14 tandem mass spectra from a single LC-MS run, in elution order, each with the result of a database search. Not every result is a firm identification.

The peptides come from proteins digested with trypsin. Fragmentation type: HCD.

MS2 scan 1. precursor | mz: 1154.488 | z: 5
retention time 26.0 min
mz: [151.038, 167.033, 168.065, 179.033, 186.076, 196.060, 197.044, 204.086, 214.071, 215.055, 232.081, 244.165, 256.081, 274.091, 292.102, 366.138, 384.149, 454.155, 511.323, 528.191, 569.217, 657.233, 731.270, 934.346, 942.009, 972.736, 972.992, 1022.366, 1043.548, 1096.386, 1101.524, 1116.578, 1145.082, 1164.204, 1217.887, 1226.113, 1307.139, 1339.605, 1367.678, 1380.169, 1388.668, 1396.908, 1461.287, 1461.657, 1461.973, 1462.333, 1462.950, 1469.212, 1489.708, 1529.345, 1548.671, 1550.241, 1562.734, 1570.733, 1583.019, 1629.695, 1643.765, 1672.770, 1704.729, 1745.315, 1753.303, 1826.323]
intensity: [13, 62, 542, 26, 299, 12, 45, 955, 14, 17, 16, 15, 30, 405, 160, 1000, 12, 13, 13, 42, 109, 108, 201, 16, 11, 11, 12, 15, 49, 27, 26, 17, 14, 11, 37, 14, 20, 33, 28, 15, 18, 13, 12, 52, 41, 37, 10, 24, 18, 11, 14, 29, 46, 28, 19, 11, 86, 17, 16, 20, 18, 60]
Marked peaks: -
Peptide call: unknown

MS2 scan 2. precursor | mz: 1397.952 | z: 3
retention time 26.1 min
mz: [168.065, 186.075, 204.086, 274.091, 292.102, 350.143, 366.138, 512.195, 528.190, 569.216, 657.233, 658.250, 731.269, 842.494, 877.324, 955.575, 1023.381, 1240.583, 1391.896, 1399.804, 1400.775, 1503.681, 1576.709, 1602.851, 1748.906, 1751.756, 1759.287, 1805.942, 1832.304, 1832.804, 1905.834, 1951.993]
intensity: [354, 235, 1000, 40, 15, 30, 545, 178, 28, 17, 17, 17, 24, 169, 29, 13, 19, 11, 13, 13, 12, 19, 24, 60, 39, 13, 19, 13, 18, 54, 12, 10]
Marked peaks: -
Peptide call: no reliable match

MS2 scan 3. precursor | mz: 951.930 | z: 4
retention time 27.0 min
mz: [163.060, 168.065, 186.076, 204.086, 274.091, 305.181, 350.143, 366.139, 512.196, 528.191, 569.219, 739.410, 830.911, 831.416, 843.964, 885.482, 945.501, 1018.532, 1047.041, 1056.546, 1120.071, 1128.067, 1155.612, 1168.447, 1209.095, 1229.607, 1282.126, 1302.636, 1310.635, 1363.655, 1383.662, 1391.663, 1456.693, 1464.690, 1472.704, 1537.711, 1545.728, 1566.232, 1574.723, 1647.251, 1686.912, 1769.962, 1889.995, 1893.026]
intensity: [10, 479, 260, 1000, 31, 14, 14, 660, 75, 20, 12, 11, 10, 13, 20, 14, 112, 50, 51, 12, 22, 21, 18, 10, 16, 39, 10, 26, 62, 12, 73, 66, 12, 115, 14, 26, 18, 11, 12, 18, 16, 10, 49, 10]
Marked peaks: 305.181 y3 +SAK; 739.410 b7; 1056.546 b10 +SVM; 1155.612 b11 +V; 168.065 HexNAc-2H2O oxonium; 186.076 HexNAc-H2O oxonium; 204.086 HexNAc oxonium; 366.139 HexHexNAc oxonium; 512.196 HexHexNAcFuc oxonium; 528.191 Hex2HexNAc oxonium; 843.964 Y0++; 945.501 Y1++; 1018.532 Y1+Fuc++; 1047.041 Y2++; 1120.071 Y2+Fuc++; 1128.067 Y3++; 1209.095 Y4++; 1686.912 Y0; 1889.995 Y1
Peptide call: VTVRPGESVMVNISAK plus an N-glycan near 2118 Da; its composition is open
P(correct): 90%
Close rivals: none in contention

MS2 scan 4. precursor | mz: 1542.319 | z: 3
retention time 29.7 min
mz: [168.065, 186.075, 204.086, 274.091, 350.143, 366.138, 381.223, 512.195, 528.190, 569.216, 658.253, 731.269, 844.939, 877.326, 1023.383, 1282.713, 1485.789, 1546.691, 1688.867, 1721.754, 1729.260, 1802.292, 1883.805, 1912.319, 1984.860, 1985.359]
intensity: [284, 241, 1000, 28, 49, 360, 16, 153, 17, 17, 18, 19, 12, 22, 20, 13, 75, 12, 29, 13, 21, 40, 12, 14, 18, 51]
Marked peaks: -
Peptide call: unknown

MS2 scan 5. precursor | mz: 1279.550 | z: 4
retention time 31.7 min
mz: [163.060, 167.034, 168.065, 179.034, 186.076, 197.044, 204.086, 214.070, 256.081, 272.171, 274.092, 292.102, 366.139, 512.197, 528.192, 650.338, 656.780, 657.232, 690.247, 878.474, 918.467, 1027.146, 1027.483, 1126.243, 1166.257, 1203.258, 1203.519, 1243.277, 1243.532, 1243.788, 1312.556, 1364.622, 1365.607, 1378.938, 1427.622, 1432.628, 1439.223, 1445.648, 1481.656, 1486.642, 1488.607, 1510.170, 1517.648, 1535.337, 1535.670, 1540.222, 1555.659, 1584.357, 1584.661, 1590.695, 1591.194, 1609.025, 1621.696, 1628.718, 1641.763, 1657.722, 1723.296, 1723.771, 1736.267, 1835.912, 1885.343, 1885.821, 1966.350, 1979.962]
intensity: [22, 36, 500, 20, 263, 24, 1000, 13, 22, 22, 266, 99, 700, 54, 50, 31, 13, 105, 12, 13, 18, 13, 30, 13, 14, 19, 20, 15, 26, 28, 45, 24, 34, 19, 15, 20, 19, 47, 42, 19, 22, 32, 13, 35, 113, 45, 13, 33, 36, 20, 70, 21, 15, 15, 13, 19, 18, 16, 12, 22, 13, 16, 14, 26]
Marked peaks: -
Peptide call: no peptide assigned

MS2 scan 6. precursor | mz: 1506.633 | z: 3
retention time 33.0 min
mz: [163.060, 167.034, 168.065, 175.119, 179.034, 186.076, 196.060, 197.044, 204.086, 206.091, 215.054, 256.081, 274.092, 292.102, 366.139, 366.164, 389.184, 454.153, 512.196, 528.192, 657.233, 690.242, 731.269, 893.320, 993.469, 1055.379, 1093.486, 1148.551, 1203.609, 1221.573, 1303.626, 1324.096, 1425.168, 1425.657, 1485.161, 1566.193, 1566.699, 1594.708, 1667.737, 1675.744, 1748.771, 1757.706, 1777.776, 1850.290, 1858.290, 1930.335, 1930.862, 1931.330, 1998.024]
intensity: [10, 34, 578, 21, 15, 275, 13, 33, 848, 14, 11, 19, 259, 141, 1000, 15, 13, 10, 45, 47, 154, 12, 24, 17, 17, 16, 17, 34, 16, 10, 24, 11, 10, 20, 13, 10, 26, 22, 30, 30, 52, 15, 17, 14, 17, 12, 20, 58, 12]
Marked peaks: 175.119 y1 +R; 389.184 b3 +IQM[Oxidation]; 993.469 b9; 1203.609 b11 +PL; 168.065 HexNAc-2H2O oxonium; 186.076 HexNAc-H2O oxonium; 204.086 HexNAc oxonium; 274.092 NeuAc-H2O oxonium; 292.102 NeuAc oxonium; 366.139 HexHexNAc oxonium; 512.196 HexHexNAcFuc oxonium; 528.192 Hex2HexNAc oxonium; 657.233 HexHexNAcNeuAc oxonium; 1148.551 Y1++; 1221.573 Y1+Fuc++
Peptide call: IQM[Oxidation]LSFAGEPLPQN[Glycan:HexNAc5Hex6Fuc1NeuAc1]SSMAR
P(correct): 90%
Close rivals: none in contention
Monoisotopic mass: 4516.8753 Da | Explained intensity: 84%

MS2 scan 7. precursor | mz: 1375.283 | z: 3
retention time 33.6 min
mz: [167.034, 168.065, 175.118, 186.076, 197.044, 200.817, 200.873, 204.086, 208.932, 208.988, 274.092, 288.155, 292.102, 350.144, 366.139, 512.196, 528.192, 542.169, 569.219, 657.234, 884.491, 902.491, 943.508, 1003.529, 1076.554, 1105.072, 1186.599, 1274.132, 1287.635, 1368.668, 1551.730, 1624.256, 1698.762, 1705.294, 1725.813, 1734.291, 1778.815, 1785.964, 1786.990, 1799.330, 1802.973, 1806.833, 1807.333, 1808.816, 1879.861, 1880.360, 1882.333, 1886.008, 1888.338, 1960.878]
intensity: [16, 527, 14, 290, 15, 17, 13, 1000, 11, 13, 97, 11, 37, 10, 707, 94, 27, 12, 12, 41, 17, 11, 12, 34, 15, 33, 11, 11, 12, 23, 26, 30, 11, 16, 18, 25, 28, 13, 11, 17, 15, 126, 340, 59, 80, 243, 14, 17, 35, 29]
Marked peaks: 175.118 y1 +R; 884.491 y8; 288.155 b3 +SVT; 168.065 HexNAc-2H2O oxonium; 186.076 HexNAc-H2O oxonium; 204.086 HexNAc oxonium; 366.139 HexHexNAc oxonium; 512.196 HexHexNAcFuc oxonium; 528.192 Hex2HexNAc oxonium; 1003.529 Y1++; 1076.554 Y1+Fuc++; 1105.072 Y2++; 1802.973 Y0
Peptide call: SVTLQIYNHSLTLSAR, glycosylated (about 2321 Da of glycan, composition uncertain)
P(correct): 90%
Close rivals: none in contention

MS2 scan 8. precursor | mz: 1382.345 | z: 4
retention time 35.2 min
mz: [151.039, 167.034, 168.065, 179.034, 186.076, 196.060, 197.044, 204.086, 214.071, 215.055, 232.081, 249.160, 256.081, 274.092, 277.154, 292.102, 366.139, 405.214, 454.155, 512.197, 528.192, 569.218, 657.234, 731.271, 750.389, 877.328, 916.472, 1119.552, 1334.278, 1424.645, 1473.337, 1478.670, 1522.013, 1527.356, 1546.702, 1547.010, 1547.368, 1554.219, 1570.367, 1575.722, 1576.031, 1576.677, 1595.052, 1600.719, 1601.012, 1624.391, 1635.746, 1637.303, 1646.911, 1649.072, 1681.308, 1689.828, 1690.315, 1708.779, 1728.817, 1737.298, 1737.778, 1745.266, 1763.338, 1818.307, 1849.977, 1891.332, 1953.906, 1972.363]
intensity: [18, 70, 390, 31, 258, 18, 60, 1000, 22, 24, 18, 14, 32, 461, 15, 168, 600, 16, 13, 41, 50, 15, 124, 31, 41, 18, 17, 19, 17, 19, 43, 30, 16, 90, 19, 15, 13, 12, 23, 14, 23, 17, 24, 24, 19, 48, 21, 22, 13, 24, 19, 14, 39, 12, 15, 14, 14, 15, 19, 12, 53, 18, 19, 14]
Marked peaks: -
Peptide call: unassigned

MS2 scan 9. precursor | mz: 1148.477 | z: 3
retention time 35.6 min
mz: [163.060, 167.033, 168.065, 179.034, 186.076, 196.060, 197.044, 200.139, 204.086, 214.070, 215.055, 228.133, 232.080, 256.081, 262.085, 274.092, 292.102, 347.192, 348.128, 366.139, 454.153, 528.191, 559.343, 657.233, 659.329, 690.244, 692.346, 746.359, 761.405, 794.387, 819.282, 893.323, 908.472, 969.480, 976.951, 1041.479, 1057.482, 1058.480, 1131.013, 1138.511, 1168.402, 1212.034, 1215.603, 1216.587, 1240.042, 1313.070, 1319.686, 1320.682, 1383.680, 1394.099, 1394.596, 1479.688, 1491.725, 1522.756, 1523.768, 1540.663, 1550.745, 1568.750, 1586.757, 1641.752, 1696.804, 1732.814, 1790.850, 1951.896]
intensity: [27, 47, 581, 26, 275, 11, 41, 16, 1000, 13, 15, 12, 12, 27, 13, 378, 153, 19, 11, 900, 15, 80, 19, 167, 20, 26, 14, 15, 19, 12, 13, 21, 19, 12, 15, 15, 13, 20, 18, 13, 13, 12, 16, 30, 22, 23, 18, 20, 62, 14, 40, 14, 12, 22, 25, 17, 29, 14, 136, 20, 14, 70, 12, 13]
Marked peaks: 347.192 y3 +AEK; 559.343 y5 +LV; 761.405 y7 +SD; 908.472 y8 +F; 262.085 b2 +NM[Oxidation]; 168.065 HexNAc-2H2O oxonium; 186.076 HexNAc-H2O oxonium; 204.086 HexNAc oxonium; 274.092 NeuAc-H2O oxonium; 292.102 NeuAc oxonium; 366.139 HexHexNAc oxonium; 528.191 Hex2HexNAc oxonium; 657.233 HexHexNAcNeuAc oxonium; 692.346 Y0++; 1057.482 Y4++; 1383.680 Y0; 1586.757 Y1; 1732.814 Y1+Fuc; 1951.896 Y3
Peptide call: N[Glycan:HexNAc4Hex5Fuc1NeuAc1]M[Oxidation]TLFSDLVAEK
P(correct): 90%
Close rivals: none in contention
Monoisotopic mass: 3442.4101 Da | Explained intensity: 82%

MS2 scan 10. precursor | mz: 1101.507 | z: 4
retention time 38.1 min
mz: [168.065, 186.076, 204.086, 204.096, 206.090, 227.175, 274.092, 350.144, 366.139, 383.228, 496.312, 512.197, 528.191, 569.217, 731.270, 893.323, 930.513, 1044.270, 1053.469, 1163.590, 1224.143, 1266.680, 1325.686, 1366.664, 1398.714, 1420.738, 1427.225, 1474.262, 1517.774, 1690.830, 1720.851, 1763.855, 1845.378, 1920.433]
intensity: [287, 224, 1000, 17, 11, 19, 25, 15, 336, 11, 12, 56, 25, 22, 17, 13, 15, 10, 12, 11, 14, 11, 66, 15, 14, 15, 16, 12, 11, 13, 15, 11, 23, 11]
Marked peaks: -
Peptide call: unidentified

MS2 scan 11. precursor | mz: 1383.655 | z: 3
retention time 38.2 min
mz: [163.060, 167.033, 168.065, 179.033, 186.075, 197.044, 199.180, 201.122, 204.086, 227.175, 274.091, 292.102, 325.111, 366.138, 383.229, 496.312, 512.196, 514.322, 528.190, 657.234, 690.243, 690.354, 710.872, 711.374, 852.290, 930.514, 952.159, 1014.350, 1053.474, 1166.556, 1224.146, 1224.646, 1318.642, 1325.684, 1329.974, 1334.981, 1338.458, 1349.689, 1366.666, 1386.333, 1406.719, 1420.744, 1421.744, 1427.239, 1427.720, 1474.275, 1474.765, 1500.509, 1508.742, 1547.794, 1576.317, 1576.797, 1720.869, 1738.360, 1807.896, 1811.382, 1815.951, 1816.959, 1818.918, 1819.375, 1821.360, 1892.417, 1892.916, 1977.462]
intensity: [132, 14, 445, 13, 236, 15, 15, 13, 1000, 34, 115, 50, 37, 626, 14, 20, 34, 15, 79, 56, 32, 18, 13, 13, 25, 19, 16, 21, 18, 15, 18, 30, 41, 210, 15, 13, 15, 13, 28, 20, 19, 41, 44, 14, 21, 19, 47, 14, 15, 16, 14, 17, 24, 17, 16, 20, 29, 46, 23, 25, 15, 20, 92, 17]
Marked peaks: -
Peptide call: not identified

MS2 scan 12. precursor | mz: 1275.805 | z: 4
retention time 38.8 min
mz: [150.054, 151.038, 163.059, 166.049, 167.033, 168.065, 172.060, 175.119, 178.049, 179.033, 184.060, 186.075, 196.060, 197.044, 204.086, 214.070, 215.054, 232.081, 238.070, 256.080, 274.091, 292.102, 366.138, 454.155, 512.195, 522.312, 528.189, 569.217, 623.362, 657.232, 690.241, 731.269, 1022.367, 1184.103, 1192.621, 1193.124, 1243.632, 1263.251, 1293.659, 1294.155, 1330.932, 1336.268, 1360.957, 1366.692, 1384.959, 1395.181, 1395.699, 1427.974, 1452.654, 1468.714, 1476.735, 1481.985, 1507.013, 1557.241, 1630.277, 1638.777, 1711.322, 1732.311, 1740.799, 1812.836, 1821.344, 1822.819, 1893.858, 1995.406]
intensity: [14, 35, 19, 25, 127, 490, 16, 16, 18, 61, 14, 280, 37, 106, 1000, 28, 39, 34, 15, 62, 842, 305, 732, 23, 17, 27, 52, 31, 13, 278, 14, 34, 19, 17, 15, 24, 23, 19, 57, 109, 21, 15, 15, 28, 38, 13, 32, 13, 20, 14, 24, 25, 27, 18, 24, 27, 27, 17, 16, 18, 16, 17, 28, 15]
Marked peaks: -
Peptide call: none found

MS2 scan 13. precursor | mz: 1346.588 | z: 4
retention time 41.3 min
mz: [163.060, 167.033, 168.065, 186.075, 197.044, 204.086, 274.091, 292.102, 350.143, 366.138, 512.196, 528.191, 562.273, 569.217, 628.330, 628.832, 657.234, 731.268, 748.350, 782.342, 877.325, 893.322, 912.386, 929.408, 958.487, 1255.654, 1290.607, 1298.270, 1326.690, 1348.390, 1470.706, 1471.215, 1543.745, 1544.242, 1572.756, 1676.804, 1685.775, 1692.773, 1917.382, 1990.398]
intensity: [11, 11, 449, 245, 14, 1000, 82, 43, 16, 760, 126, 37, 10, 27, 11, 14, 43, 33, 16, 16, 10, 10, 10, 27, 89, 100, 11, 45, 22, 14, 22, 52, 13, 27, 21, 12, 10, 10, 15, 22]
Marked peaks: 562.273 y5; 748.350 y6 +W; 958.487 y8 +PI; 1255.654 y11 +PSI; 628.330 y11++; 1326.690 y12 +A; 782.342 b7; 929.408 b8 +F; 912.386 b8-NH3; 168.065 HexNAc-2H2O oxonium; 186.075 HexNAc-H2O oxonium; 204.086 HexNAc oxonium; 366.138 HexHexNAc oxonium; 512.196 HexHexNAcFuc oxonium; 528.191 Hex2HexNAc oxonium; 1470.706 Y1++; 1543.745 Y1+Fuc++; 628.832 y11++ isotope; 1471.215 Y1++ isotope; 1544.242 Y1+Fuc++ isotope
Peptide call: NPNNDQVFPNGTLAPSIPIWGGSWR plus an N-glycan near 2645 Da; its composition is open, taking the precursor as the M+1 isotope peak
P(correct): 90%
Close rivals: none in contention

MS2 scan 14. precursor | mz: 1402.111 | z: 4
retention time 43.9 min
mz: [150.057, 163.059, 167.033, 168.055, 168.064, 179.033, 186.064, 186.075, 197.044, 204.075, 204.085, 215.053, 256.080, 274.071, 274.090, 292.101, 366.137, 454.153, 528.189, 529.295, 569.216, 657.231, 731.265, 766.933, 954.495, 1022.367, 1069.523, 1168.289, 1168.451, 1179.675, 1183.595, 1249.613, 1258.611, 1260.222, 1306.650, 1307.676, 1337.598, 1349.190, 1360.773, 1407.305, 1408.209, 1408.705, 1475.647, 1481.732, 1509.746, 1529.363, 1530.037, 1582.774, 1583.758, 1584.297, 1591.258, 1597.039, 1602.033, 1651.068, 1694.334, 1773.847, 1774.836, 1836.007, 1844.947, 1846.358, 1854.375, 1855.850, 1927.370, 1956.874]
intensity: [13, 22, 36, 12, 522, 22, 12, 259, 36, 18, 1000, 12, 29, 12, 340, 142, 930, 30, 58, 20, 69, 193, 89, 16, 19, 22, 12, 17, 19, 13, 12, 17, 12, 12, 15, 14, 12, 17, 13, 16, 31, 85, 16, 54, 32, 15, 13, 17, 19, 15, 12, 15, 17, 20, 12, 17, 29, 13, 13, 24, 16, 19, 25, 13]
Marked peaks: -
Peptide call: no confident match